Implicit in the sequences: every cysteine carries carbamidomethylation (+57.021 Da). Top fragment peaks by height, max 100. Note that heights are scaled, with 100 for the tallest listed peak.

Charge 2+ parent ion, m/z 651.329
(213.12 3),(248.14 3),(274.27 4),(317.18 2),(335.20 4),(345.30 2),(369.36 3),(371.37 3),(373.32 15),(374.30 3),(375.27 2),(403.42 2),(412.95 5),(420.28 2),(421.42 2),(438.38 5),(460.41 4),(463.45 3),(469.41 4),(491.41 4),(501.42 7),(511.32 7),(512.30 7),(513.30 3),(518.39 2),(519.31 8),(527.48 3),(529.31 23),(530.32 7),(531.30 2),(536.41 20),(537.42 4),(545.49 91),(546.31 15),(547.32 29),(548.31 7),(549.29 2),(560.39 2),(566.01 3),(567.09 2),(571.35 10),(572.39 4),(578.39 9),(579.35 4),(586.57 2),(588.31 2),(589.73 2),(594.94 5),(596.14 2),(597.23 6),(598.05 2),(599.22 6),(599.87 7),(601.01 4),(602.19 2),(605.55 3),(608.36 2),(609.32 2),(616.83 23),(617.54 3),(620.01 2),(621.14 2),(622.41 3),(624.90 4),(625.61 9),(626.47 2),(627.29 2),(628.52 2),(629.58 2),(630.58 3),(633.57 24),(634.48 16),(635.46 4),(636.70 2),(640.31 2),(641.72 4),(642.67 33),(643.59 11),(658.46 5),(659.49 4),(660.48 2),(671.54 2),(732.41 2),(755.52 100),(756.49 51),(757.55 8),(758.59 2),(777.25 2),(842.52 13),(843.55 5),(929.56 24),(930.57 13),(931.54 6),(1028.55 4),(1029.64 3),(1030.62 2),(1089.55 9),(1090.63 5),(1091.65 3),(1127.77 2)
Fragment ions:
y(2): 274.27
a(3): 345.30
b(3): 373.32
b(3) isotope: 374.30
y(3): 403.42
b(4): 460.41
a(5): 519.31
b(5)-H2O: 529.31
y(10)-H2O^2+: 536.41
y(10)^2+: 545.49
b(5): 547.32
b(5) isotope: 548.31
y(5): 571.35
y(5) isotope: 572.39
prec-H2O^2+: 642.67
y(6): 658.46
y(7): 755.52
y(7) isotope: 756.49
y(8): 842.52
y(8) isotope: 843.55
y(9): 929.56
y(9) isotope: 930.57
b(10): 1028.55
b(10) isotope: 1029.64
y(10): 1089.55
y(10) isotope: 1090.63
First choice: LVCSSPSPAEVR, probability 0.99
Calculated monoisotopic mass: 1300.6445 Da
From protein: Cell adhesion molecule CEACAM16 (Ceacam16, E9QA28)
Position in protein: 153-164
Neutral mass: 1300.643 Da

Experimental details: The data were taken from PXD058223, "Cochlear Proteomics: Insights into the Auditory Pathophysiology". Derived from Mus musculus. Experimental condition: strain: BALB/c; material: cochlea. Proteins were subjected to digestion with trypsin. Instrument used: LTQ Orbitrap Velos. Fragmentation used: CID. Fragment tolerance: 0.5 m/z.